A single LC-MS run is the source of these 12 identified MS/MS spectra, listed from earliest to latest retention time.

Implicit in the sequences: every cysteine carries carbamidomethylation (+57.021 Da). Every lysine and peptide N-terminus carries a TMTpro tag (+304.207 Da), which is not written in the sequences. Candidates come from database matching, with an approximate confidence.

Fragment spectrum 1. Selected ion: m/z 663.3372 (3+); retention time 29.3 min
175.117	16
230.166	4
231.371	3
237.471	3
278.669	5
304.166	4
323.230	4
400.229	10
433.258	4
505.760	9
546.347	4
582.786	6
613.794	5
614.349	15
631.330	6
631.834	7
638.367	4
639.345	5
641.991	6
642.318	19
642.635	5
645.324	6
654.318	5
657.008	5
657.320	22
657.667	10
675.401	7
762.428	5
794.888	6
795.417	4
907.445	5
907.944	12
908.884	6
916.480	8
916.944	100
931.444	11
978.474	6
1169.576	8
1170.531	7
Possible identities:
* AGLESSEGGGGPERPGAR (90%)
Ion assignments: {"657.320": "y14^2+", "175.117": "y1", "400.229": "y4", "657.667": "prec-NH3^3+", "505.760": "y11^2+", "675.401": "b4", "794.888": "b14^2+", "278.669": "y5^2+", "762.428": "b5", "613.794": "y13^2+", "907.445": "b17^2+", "546.347": "b3"}

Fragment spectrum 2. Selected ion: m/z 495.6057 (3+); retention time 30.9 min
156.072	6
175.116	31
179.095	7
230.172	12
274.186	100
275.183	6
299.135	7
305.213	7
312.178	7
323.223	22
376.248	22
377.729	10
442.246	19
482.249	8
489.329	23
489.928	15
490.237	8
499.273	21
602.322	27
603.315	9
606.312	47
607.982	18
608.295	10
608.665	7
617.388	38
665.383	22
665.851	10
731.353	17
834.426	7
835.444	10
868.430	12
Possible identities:
* AIQHENVDVR (99%)
Ion assignments: {"274.186": "y2", "606.312": "b8^2+", "617.388": "b3", "175.116": "y1", "602.322": "y5", "489.329": "b2", "376.248": "b1", "499.273": "b6^2+", "442.246": "b5^2+", "731.353": "y6", "489.928": "prec-NH3^3+", "868.430": "y7", "377.729": "b4^2+", "490.237": "y8-NH3^2+", "305.213": "intact tag"}

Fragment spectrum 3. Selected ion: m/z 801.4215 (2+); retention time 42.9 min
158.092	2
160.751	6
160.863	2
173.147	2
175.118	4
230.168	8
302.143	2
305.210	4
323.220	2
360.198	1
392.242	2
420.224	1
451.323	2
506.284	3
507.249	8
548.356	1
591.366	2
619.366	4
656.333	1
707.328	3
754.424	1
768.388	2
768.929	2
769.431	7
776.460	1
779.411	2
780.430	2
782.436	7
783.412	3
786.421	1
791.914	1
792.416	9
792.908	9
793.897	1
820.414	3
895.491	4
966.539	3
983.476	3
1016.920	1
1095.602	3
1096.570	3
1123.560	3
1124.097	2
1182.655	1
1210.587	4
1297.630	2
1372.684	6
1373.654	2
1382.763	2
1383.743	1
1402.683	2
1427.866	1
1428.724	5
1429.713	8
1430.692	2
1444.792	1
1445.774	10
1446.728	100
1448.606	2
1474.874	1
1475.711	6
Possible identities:
* SNLYIAESTSGR (99%)
Ion assignments: {"792.416": "prec-H2O^2+", "792.908": "prec-NH3^2+", "507.249": "y5", "782.436": "b4", "175.118": "y1", "619.366": "b3", "1210.587": "y11", "983.476": "y9", "1095.602": "b7", "1096.570": "y10", "506.284": "b2", "966.539": "b6", "707.328": "y7", "820.414": "y8", "392.242": "b1", "591.366": "a3", "302.143": "y3-NH3", "158.092": "y1-NH3", "1182.655": "b8", "420.224": "y4"}

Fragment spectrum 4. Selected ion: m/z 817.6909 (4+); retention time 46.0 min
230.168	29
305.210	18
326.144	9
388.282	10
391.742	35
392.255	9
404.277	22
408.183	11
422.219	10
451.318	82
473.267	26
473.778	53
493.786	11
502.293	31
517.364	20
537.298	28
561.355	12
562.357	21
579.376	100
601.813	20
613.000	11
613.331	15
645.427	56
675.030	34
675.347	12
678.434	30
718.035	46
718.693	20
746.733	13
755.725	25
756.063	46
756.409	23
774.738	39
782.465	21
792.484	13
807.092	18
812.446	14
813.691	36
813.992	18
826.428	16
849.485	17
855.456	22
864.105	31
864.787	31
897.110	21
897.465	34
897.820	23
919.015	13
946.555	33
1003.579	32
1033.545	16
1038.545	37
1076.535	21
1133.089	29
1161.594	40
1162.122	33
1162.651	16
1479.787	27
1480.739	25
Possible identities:
* VLQHYQESDKGEELGPGNVQK (99%)
Ion assignments: {"579.376": "y2", "451.318": "y1", "645.427": "b3", "473.778": "y6^2+", "718.035": "b13^3+", "756.063": "b14^3+ 13C", "1161.594": "b15^2+", "774.738": "b15^3+", "391.742": "b4^2+", "675.030": "b12^3+", "946.555": "y6", "1162.122": "y16^2+", "1003.579": "y7", "864.105": "b18^3+", "502.293": "y7^2+", "678.434": "y3", "1133.089": "b14^2+", "537.298": "b6^2+", "473.267": "b5^2+", "755.725": "b14^3+", "404.277": "b1", "1076.535": "b13^2+", "782.465": "b4", "562.357": "y2-NH3", "601.813": "b7^2+", "517.364": "b2", "305.210": "intact tag", "807.092": "b16^3+", "1033.545": "y14^2+", "613.331": "b10^3+ 13C", "792.484": "y4", "919.015": "b10^2+", "613.000": "b10^3+", "493.786": "y7-NH3^2+", "326.144": "internal-GPGN"}

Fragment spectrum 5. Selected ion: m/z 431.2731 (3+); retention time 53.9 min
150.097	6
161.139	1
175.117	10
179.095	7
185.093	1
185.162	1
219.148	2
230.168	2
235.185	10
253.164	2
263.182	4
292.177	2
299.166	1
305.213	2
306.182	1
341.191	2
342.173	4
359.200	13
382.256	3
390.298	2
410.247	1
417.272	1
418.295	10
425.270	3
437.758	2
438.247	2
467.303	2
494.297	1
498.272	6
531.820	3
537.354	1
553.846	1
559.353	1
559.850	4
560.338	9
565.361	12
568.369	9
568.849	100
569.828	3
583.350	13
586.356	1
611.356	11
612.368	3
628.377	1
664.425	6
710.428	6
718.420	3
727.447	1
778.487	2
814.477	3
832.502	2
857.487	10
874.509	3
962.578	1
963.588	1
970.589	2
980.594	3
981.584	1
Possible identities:
* LFVIRPSR (99%)
Ion assignments: {"359.200": "y3", "565.361": "b2", "611.356": "y5-NH3", "857.487": "y7-NH3", "418.295": "b1", "175.117": "y1", "664.425": "b3", "710.428": "y6-NH3", "498.272": "y4-NH3", "342.173": "y3-NH3", "874.509": "y7", "425.270": "prec-H2O^3+", "305.213": "intact tag", "292.177": "y7^3+", "390.298": "a1", "467.303": "b5^2+", "437.758": "y7^2+", "341.191": "y3-H2O", "559.353": "b7^2+", "727.447": "y6", "628.377": "y5", "306.182": "y5-NH3^2+"}

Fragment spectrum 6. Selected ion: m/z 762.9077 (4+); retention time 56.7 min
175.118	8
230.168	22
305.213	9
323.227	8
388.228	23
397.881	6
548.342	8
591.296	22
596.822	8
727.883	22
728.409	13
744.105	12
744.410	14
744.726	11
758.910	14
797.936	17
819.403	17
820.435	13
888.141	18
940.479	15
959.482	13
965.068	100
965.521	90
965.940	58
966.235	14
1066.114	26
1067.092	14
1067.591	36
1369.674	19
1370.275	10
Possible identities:
* NGDLDEVKDYVAKGEDVNR (90%)
Ion assignments: {"388.228": "y3", "727.883": "y10^2+", "591.296": "b3", "819.403": "b5", "797.936": "b9^2+", "305.213": "intact tag", "175.118": "y1", "596.822": "y8^2+"}

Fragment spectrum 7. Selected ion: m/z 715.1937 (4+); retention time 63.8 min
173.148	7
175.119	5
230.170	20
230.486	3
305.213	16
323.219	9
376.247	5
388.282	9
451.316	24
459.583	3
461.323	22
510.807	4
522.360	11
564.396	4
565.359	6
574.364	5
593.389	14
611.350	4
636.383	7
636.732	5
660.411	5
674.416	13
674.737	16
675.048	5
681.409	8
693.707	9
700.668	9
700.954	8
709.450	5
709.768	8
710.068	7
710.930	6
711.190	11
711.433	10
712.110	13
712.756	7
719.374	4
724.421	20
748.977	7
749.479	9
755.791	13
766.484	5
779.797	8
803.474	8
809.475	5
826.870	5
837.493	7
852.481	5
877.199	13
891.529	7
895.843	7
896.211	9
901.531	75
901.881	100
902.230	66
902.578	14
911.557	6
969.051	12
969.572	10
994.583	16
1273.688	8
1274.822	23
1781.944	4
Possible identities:
* ALKPEVDKLNIMAAK (99%)
Ion assignments: {"451.316": "y1", "461.323": "b3^2+", "724.421": "y4", "305.213": "intact tag", "593.389": "y3", "755.791": "b12^3+", "674.416": "b10^3+", "712.110": "b11^3+", "969.051": "y12^2+", "522.360": "y2", "749.479": "y8^2+ 13C", "681.409": "b7^2+", "748.977": "y8^2+", "710.930": "prec-NH3^4+", "565.359": "b5-H2O^2+", "376.247": "b1", "574.364": "b5^2+"}

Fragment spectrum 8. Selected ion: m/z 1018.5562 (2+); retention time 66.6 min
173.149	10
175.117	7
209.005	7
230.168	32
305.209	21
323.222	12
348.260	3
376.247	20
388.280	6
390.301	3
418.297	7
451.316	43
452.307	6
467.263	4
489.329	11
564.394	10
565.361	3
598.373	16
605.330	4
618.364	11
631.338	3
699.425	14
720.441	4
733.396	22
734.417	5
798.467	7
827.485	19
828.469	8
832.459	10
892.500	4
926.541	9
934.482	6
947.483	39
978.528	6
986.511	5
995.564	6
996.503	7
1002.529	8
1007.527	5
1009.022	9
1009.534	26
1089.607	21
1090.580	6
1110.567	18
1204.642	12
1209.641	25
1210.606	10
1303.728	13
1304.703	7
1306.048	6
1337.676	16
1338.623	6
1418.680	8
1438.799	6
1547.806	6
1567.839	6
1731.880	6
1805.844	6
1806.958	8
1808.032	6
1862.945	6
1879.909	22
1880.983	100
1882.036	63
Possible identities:
* ALEDVDYVQTFK (99%)
Ion assignments: {"451.316": "y1", "947.483": "b6", "1009.534": "prec-H2O^2+", "1209.641": "b8", "733.396": "b4", "305.209": "intact tag", "1089.607": "y6", "376.247": "b1", "827.485": "y4", "1110.567": "b7", "598.373": "y2", "1337.676": "b9", "699.425": "y3", "1303.728": "y8", "1204.642": "y7", "618.364": "b3", "489.329": "b2", "832.459": "b5", "926.541": "y5", "1547.806": "y10", "348.260": "a1"}

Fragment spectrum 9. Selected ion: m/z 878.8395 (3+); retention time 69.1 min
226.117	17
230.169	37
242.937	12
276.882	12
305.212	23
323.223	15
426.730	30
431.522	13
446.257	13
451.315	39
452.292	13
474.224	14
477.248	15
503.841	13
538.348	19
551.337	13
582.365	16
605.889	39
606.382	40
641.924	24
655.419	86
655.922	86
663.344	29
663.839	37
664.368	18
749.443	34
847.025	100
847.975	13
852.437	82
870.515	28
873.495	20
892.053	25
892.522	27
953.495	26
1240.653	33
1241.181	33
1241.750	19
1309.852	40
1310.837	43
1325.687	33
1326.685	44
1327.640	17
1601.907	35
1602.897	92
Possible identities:
* KGVLFGVPGAFTPGCSK (90%)
Ion assignments: {"655.922": "b7^2+ 13C", "655.419": "b7^2+", "852.437": "y5", "1326.685": "y10 13C", "1309.852": "b7", "451.315": "y1", "605.889": "b6^2+", "1325.687": "y10", "426.730": "y5^2+", "663.344": "y10^2+", "953.495": "y6", "892.053": "b12^2+", "305.212": "intact tag", "538.348": "y2", "226.117": "internal-PGA", "477.248": "y6^2+", "503.841": "b4^2+"}

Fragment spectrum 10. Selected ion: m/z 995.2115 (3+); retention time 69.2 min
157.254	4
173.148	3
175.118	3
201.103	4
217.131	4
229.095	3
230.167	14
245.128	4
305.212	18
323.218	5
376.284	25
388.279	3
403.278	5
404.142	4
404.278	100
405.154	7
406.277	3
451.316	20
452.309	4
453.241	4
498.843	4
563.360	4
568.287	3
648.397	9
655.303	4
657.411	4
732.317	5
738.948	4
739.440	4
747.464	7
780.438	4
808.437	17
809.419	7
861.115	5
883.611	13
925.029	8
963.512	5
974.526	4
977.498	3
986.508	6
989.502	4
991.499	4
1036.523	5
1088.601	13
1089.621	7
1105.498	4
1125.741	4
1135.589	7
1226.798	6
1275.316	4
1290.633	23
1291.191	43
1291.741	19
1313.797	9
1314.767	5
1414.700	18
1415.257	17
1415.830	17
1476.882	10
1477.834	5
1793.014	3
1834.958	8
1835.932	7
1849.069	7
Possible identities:
* VPFCPMVGSEVYSTEIKK (99%)
Ion assignments: {"404.278": "b1", "376.284": "a1", "451.316": "y1", "305.212": "intact tag", "808.437": "b4", "883.611": "y2", "1088.601": "y14^2+", "1476.882": "y7", "1313.797": "y6", "648.397": "b3", "925.029": "y11^2+", "1849.069": "y11", "405.154": "internal-PFC", "1135.589": "b7", "1226.798": "y5", "732.317": "internal-PFCPMV", "1036.523": "b6", "657.411": "y6^2+", "780.438": "a4", "738.948": "y7^2+", "217.131": "internal-PF-CO", "1125.741": "y4", "245.128": "internal-PF"}

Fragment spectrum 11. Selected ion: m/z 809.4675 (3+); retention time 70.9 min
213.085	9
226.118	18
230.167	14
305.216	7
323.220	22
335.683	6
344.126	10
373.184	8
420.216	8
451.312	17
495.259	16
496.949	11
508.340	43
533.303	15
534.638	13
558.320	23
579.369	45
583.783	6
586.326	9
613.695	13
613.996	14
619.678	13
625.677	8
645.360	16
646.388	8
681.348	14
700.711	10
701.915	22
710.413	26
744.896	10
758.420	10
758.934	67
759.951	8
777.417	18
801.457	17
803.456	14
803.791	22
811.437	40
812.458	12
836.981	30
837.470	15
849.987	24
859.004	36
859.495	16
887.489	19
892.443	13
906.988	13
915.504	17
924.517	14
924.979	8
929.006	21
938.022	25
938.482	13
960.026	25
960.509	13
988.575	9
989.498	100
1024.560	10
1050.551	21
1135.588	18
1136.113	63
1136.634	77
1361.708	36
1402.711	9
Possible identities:
* FRPLQLETINVTMAGK (90%)
Ion assignments: {"758.934": "b10^2+", "579.369": "y3", "508.340": "y2", "859.004": "b12^2+", "710.413": "y4", "960.026": "b14^2+", "849.987": "b12-H2O^2+", "803.791": "prec-NH3^3+", "701.915": "b9^2+", "451.312": "y1", "915.504": "b13-H2O^2+", "645.360": "b8^2+", "924.517": "b13^2+", "803.456": "prec-H2O^3+", "1024.560": "y7", "586.326": "b7-NH3^2+"}

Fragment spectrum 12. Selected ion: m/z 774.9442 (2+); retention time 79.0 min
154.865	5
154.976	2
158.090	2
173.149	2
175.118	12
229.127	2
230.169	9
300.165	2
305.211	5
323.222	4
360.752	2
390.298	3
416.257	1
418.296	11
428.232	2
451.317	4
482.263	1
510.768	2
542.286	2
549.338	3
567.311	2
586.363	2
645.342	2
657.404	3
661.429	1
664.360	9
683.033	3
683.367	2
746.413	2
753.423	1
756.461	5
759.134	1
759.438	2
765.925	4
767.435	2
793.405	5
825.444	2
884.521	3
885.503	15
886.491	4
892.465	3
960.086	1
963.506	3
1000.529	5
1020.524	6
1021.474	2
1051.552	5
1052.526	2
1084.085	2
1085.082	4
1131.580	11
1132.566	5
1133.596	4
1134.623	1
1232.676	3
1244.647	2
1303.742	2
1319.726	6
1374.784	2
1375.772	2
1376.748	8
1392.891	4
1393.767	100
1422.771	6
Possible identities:
* LMDEVAGIVAAR (90%)
Ion assignments: {"885.503": "y9", "175.118": "y1", "1131.580": "y11", "418.296": "b1", "664.360": "b3", "1020.524": "b7", "793.405": "b4", "1000.529": "y10", "305.211": "intact tag", "756.461": "y8", "765.925": "prec-H2O^2+", "1133.596": "b8", "892.465": "b5", "549.338": "b2", "390.298": "a1", "657.404": "y7", "1232.676": "b9", "963.506": "b6", "158.090": "y1-NH3", "586.363": "y6", "300.165": "y3-NH3", "1303.742": "b10", "229.127": "y2-NH3", "1374.784": "b11", "416.257": "y4"}

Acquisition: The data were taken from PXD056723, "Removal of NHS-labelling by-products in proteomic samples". Species in the dataset: Homo sapiens and Bos taurus. The study develops a post-labelling treatment to reverse over-labelling of serine, threonine and tyrosine residues by NHS-ester isobaric (TMT) reagents, aiming to improve identification and quantitation. A BSA/casein digest was treated with methanol, ammonium hydroxide, hydroxylamine or methylamine, and TMTpro-labelled Expi293 human cell peptides were quenched with Tris, hydroxylamine or methylamine, then pooled and phospho-enriched to test compatibility with phosphopeptides. Sample details: strain: Expi293; material: cell line tryptic peptides; treatment: Tris quench. The peptides result from digestion with trypsin. Precursors were fragmented using HCD; instrument: Orbitrap Ascend.